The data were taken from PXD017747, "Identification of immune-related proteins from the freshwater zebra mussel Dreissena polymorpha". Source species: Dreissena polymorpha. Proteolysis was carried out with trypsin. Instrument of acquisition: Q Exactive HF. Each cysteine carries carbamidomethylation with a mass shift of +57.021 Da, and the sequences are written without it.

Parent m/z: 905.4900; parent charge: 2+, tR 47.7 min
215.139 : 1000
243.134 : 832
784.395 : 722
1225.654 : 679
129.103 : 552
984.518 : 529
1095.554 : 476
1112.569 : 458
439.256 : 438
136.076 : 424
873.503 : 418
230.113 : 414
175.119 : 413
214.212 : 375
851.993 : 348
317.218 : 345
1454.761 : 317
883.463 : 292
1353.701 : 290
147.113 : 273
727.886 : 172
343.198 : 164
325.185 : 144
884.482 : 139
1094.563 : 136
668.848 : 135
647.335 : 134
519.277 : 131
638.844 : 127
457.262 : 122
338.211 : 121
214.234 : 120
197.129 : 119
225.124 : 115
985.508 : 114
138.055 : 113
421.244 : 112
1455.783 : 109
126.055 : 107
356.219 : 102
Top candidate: EILTQIQTVHQSDGIK
Confidence: firm
Other possibilities: none
Elemental formula: C78H132N22O27
Precursor mass error: +1.2 ppm
Share of listed intensity explained: 71%
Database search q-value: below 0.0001
Species: Dreissena polymorpha
Peaks accounted for:
  129.103 y1-H2O
  147.113 y1
  215.139 a2
  225.124 b2-H2O
  230.113 internal-TQ
  243.134 b2
  317.218 y3
  325.185 internal-LTQ-H2O
  338.211 b3-H2O
  343.198 internal-LTQ
  356.219 b3
  439.256 b4-H2O
  457.262 b4
  519.277 y5
  647.335 y6
  668.848 y12-NH3^2
  727.886 y13^2
  784.395 y7
  883.463 y8
  984.518 y9
  1094.563 y10-H2O
  1112.569 y10
  1225.654 y11
  1353.701 y12
  1454.761 y13